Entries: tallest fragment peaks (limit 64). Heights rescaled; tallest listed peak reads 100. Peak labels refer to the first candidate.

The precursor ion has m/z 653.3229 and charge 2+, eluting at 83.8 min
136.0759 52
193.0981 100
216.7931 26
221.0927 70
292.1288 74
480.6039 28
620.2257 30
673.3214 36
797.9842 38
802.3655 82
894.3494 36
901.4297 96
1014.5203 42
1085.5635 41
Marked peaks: {"y5": 673.3214, "y6": 802.3655, "y7": 901.4297, "y8": 1014.5203, "y9": 1085.5635, "b2": 221.0927, "b3": 292.1288, "a2": 193.0981, "Imm-Y": 136.0759}
Matches:
1) GYALVEYESFK (prob. 99%)
Molecular formula: C62H88N12O19
Error: +1.8 ppm
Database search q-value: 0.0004
Taxon: Hypsibius exemplaris

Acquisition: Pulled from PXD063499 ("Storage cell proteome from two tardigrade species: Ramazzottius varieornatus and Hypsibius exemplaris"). The study covers Ramazzottius varieornatus and Hypsibius exemplaris. Two tardigrade species with different desiccation tolerance were compared by proteomics of their isolated storage cells, aiming to identify protein differences that could explain the tolerance disparity. Storage cells were isolated from starved adult animals of each species. Conditions of this sample: material: storage cells; treatment: starved 48 h. The protein sample was treated with trypsin for digestion. Fragmentation was carried out by HCD, with Orbitrap Exploris 480 as the instrument.